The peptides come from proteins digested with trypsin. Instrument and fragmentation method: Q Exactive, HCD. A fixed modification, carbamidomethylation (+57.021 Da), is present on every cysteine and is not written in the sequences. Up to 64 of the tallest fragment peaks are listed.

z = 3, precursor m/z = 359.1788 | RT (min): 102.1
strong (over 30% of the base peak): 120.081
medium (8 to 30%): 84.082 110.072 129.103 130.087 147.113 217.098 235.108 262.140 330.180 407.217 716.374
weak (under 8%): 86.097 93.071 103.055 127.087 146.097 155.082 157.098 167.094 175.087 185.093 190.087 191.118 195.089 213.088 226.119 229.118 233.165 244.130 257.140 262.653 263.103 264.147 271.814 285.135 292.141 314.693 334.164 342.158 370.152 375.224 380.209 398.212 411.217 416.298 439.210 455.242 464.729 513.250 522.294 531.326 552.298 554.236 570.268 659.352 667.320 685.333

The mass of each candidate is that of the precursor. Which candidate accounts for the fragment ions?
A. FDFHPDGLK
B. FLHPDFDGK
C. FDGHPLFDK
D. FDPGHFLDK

D; FDPGHFLDK. A count of matched b and y ions gives 4 for A, 3 for B, 9 for C and 11 for D.

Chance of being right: 0.99
Annotated peaks: K-NH3 immonium = 84.08, L/I immonium = 86.10, H immonium = 110.07, F immonium = 120.08, internal PG-CO = 127.09, y1-H2O = 129.10, y1-NH3 = 130.09, y1 = 147.11, internal PG = 155.08, internal GH-CO = 167.09, internal DP-CO = 185.09, internal GH = 195.09, internal DP = 213.09, internal LD = 229.12, a2 = 235.11, y2-H2O = 244.13, internal HF-CO = 257.14, y2 = 262.14, b2 = 263.10, y7 3+ = 271.81, internal HF = 285.14, internal PGH = 292.14, y5 2+ = 330.18, internal GHF = 342.16, y3 = 375.22, y7-H2O 2+ = 398.21, y7 2+ = 407.22, internal PGHF = 439.21, internal GHFL = 455.24, y8 2+ = 464.73, internal HFLD = 513.25, y4 = 522.29, internal PGHFL = 552.30, b5 = 554.24, y5 = 659.35, internal PGHFLD = 667.32, y6 = 716.37